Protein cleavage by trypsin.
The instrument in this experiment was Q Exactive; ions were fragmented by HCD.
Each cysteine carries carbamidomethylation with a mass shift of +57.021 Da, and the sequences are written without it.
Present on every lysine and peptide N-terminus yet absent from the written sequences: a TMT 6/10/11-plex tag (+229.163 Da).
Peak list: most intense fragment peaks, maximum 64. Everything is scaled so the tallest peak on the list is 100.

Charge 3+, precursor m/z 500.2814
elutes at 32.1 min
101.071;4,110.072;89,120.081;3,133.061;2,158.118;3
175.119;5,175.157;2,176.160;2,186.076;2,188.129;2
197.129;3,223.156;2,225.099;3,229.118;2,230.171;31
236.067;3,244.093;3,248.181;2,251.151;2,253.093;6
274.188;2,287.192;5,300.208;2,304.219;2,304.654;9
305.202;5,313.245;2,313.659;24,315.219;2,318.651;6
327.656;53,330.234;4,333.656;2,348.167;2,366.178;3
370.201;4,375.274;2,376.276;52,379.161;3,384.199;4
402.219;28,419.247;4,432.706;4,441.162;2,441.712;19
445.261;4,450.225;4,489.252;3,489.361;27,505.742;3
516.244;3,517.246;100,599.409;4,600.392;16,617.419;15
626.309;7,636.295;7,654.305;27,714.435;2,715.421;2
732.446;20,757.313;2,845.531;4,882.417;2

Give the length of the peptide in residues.
9 residues long.

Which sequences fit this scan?
GN(+0.98)DHLDQLK
Probability correct: 99%

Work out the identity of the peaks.
376.276 → y1
489.361 → y2
617.419 → y3
732.446 → y4
845.531 → y5
287.192 → b1
402.219 → b2
517.246 → b3
654.305 → b4
327.656 → b4²⁺
384.199 → b5²⁺
882.417 → b6
441.712 → b6²⁺
505.742 → b7²⁺
599.409 → y3-H2O
600.392 → y3-NH3
714.435 → y4-H2O
715.421 → y4-NH3
636.295 → b4-H2O
318.651 → b4-H2O²⁺
432.706 → b6-H2O²⁺
489.252 → a3
626.309 → a4
223.156 → HL-CO internal
225.099 → DH-CO internal
229.118 → LD internal
244.093 → DQ internal
251.151 → HL internal
253.093 → DH internal
366.178 → DHL internal
101.071 → immonium Q
110.072 → immonium H
230.171 → intact tag

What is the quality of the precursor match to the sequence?
A theoretical m/z of 500.2804 puts the error at +2.0 ppm.

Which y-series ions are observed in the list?
y1, y2, y3, y4 and y5.

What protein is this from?
Mitogen-activated protein kinase 12 (Mapk12, O08911), residues 228 to 236.

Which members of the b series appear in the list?
b1, b2, b3, b4, b5, b6 and b7.